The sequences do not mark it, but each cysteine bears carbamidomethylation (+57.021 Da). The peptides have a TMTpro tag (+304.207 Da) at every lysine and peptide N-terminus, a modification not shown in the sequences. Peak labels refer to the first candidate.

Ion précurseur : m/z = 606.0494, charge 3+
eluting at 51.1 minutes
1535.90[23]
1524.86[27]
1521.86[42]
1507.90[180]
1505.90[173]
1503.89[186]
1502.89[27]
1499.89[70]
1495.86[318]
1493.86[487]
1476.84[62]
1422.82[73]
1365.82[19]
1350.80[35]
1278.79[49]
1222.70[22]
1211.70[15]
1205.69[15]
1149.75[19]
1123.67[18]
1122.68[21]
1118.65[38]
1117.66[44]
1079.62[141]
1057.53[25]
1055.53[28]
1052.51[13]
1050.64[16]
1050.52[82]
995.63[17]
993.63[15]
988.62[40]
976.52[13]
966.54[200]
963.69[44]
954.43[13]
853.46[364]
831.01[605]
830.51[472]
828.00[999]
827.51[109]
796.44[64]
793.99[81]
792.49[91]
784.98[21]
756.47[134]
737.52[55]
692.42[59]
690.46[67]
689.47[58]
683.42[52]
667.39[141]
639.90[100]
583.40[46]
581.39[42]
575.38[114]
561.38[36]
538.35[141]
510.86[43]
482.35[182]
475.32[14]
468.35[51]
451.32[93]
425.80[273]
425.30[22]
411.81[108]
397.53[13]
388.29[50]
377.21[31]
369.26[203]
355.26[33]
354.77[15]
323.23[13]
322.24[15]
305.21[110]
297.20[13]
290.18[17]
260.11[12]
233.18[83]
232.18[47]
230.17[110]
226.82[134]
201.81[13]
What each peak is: 305.21 cleaved tag; 369.26 b_1++; 425.80 b_2++; 451.32 y_1+; 482.35 b_3++; 510.86 b_4++; 538.35 y_2+; 575.38 b_5++; 639.90 b_6++; 667.39 y_3+; 683.42 b_7++; 737.52 b_1+; 796.44 y_4+; 853.46 y_5+; 963.69 b_3+; 966.54 y_6+; 1079.62 y_7+; 1149.75 b_5+; 1278.79 b_6+; 1365.82 b_7+
Best match: KIIGEESK 99%
Modifications: only the fixed ones
Elemental formula: C63[13C]21H145N13[15N]6O23
Protein match: Pseudouridylate synthase (rsuA2, Q6MLP0)
Position in protein: 139-146
Protein's organism: Bdellovibrio bacteriovorus

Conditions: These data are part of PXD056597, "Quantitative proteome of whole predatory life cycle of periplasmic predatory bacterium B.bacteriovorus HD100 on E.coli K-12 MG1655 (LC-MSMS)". The sample analysed here came from Bdellovibrio bacteriovorus HD100. Sample details: strain: HD100 and K-12 MG1655; material: cell pellet; genotype: wild type; medium: Ca/HEPES buffer. Proteins were cut into peptides with trypsin. The data come from Orbitrap Fusion Lumos.